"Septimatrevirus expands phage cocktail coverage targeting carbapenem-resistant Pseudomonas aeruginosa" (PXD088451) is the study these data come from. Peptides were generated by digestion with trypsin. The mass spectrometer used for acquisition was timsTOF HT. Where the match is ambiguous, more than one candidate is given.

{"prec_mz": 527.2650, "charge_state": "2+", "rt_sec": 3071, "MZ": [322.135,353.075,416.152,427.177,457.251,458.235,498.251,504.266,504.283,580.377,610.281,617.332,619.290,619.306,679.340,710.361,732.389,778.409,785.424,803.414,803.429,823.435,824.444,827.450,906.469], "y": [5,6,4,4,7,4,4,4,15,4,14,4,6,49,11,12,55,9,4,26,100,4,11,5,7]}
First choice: SYALDSLER (prob. 0.99)
Modified residues: none
Elemental formula: C45H72N12O17
Precursor error: +1.5 ppm
Intensity explained: 59%
Bond coverage: 4 of 8
Precursor neutral mass: 1052.515 Da
Peak identities: 504.283 (y4), 619.306 (y5), 732.389 (y6), 785.424 (y7-18), 803.429 (y7)